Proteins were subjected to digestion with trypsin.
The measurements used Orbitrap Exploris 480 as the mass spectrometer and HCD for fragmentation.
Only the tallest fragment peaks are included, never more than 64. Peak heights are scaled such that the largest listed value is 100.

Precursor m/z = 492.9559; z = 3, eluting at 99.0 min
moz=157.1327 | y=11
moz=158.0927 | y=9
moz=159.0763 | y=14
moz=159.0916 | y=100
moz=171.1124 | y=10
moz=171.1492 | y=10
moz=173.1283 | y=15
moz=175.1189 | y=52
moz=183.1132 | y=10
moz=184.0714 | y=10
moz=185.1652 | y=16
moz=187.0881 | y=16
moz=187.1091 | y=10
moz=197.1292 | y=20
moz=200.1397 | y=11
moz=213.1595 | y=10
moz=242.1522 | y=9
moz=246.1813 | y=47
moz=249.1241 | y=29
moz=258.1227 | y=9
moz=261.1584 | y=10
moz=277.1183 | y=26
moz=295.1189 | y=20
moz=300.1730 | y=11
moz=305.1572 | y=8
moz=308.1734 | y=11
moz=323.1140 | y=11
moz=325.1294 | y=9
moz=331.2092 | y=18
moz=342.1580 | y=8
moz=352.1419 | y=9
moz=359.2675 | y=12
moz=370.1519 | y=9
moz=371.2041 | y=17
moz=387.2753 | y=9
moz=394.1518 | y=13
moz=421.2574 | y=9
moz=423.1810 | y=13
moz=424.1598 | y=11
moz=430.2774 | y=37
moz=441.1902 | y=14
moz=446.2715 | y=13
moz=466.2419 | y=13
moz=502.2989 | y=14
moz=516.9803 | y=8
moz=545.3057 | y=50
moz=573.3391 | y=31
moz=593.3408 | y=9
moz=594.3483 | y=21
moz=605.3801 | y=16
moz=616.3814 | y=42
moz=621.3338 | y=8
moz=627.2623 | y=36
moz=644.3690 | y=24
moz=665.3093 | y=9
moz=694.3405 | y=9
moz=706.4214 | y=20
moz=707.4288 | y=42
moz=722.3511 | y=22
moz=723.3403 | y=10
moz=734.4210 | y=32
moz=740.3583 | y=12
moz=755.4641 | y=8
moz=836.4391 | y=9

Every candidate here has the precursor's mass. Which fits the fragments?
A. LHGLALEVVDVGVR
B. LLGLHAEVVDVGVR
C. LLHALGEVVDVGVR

(A)

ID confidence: high
Peak labels:
m/z 158.09: y1-17
m/z 175.12: y1
m/z 242.15: internal-GLA
m/z 308.17: b3
m/z 331.21: y3
m/z 421.26: b4
m/z 430.28: y4
m/z 545.31: y5
m/z 593.34: b12-18(2+)
m/z 605.38: b6
m/z 644.37: y6
m/z 706.42: a7
m/z 734.42: b7